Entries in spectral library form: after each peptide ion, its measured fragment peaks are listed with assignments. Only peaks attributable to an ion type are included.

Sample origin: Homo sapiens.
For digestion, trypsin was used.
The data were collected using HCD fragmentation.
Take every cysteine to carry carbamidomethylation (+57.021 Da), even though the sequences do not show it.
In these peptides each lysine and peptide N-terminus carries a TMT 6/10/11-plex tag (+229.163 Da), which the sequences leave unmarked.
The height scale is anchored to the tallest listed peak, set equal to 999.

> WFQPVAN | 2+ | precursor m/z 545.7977
116.034	28	y1-NH3
120.081	156	Imm-F
133.061	999	y1
159.092	54	Imm-W
186.087	24	y2-H2O
187.071	417	y2-NH3
204.098	333	y2
230.170	528	tag ion
268.165	575	int. PVA
388.257	142	a1
400.219	22	y4
416.250	527	b1
535.323	137	a2
563.318	782	b2
663.382	224	a3
674.353	21	b3-NH3
691.377	979	b3
788.434	26	b4
887.500	26	b5
Conf.: 0.98

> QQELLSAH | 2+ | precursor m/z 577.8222
110.071	999	Imm-H
156.077	805	y1
227.114	116	y2
230.170	599	tag ion
358.229	79	b1
486.288	167	b2
587.333	77	a3
615.331	351	b3
728.418	259	b4
841.498	91	b5
910.520	135	b6-H2O
928.530	136	b6
Conf.: 0.99

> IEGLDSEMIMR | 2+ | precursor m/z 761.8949
158.092	107	y1-NH3
175.119	620	y1
217.082	82	int. SE
230.170	999	tag ion
289.133	205	y2-NH3
306.159	75	y2
315.259	279	a1
343.255	222	b1
348.122	78	int. SEM
444.302	77	a2
472.298	190	b2
529.319	156	b3
550.285	211	y4
642.402	122	b4
757.429	432	b5
766.359	693	y6
826.453	85	b6-H2O
844.462	150	b6
881.385	82	y7
945.509	143	a7
955.492	61	b7-H2O
973.504	647	b7
1051.490	293	y9
1076.555	84	a8
1104.545	415	b8
1162.524	75	y10-H2O
1180.534	318	y10
1217.627	101	b9
Conf.: 0.99

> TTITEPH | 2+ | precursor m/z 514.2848
110.071	441	Imm-H
138.066	21	y1-H2O
156.077	999	y1
187.144	11	int. TI-CO
213.087	20	int. TE-H2O
215.139	12	int. TI
230.170	221	tag ion
231.098	15	int. TE
235.119	683	y2-H2O
253.130	553	y2
303.223	47	a1
331.218	142	b1
364.161	58	y3-H2O
404.271	41	a2
414.255	52	b2-H2O
432.266	428	b2
505.278	13	prec-H2O++
517.356	132	a3
527.339	52	b3-H2O
545.350	396	b3
618.403	59	a4
628.388	262	b4-H2O
646.398	497	b4
747.445	218	a5
757.429	130	b5-H2O
775.440	440	b5
872.496	22	b6
Conf.: 0.99